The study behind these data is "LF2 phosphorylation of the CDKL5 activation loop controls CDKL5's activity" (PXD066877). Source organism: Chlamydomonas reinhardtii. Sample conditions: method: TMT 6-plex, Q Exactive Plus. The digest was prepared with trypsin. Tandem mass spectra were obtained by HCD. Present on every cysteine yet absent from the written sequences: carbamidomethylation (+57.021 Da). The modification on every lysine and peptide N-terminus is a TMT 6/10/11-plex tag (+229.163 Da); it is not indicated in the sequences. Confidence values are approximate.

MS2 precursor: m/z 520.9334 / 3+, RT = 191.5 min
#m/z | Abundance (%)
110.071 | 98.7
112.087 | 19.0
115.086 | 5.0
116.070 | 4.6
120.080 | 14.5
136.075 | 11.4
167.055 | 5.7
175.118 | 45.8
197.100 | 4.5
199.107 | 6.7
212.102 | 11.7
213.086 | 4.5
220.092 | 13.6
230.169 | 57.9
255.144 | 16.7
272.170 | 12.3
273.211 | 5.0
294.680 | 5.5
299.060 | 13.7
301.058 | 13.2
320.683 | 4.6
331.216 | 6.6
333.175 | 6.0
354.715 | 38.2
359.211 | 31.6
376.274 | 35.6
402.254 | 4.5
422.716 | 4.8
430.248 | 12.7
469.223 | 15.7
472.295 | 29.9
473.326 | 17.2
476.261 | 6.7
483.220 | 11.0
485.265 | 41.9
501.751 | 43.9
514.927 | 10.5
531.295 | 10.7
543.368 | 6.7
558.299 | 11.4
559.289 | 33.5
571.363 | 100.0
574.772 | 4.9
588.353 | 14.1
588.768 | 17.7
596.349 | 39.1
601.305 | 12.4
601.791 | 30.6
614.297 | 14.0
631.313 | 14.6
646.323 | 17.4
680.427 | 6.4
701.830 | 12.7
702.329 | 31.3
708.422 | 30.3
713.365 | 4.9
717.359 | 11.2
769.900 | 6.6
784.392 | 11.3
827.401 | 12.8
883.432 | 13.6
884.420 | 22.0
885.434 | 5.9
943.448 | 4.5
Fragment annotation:
175.12,y1 +R
272.17,y2 +P
596.35,y5 +PNL
422.72,y7++ +PE[Cation:Na]
501.75,y9++ +SA
601.79,y11++ +AE
359.21,b1 +E
430.25,b2 +A
559.29,b3 +E
646.32,b4 +S
717.36,b5 +A
255.14,y2-NH3
827.40,y7-NH3
331.22,a1
402.25,a2
531.30,a3
514.93,parent-H2O+++
112.09,immonium R-NH3
230.17,tag ion
Best match: EAESAPEPNLPR and a sodium ion in place of a proton (+21.982 Da), position not fixed by the fragments (confidence 0.90)
Source protein: Uncharacterized protein (CHLRE_12g511750v5, A8IKV8)
Location: 156-167
Precursor neutral mass: 1559.778 Da